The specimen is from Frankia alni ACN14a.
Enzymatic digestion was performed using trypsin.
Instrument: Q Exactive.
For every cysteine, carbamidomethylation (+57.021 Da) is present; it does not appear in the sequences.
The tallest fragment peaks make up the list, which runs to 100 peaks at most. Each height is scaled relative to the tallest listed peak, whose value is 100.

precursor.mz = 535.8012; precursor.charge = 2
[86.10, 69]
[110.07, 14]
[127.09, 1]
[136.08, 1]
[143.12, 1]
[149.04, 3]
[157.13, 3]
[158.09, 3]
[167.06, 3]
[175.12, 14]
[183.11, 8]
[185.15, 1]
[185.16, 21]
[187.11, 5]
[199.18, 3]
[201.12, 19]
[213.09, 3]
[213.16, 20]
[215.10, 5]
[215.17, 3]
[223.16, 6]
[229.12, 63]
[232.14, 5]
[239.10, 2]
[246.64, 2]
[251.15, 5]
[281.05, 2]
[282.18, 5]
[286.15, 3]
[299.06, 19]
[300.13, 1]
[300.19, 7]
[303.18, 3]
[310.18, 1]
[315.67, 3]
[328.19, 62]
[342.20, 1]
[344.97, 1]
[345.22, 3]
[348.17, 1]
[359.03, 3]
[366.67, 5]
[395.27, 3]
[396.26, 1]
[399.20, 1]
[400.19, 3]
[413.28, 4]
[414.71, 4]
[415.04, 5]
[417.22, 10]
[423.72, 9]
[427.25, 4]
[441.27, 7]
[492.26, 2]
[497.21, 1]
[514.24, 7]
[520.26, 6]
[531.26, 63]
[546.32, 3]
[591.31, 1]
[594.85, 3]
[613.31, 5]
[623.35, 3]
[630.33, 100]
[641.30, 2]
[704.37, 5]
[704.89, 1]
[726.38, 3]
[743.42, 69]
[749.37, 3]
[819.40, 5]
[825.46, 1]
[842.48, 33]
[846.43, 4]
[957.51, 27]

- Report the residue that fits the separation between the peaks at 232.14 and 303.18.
  The two peaks differ by 71.04; this matches alanine (A), residue mass 71.04.

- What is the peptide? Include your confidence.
  IDVLVNNAGR (99%)

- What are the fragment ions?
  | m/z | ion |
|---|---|
| 86.10 | imm L/I |
| 158.09 | y1-NH3 |
| 175.12 | y1 |
| 185.16 | int VL-CO |
| 187.11 | int DV-CO |
| 201.12 | a2 |
| 213.16 | int VL |
| 215.10 | int DV |
| 229.12 | b2 |
| 232.14 | y2 |
| 286.15 | y3-NH3 |
| 300.13 | int NNA |
| 300.19 | a3 |
| 303.18 | y3 |
| 310.18 | b3-H2O |
| 315.67 | y6++ |
| 328.19 | b3 |
| 399.20 | int VNNA |
| 400.19 | y4-NH3 |
| 413.28 | a4 |
| 417.22 | y4 |
| 427.25 | int DVLV |
| 441.27 | b4 |
| 514.24 | y5-NH3 |
| 531.26 | y5 |
| 613.31 | y6-NH3 |
| 630.33 | y6 |
| 726.38 | y7-NH3 |
| 743.42 | y7 |
| 825.46 | y8-NH3 |
| 842.48 | y8 |
| 957.51 | y9 |

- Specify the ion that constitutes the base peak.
  At m/z 630.33 the ion is y6, which denotes the last 6 residues (VNNAGR), charge 1+.

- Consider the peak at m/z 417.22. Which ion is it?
  That peak, m/z 417.22, is y4: the last 4 residues (NAGR), charge 1+.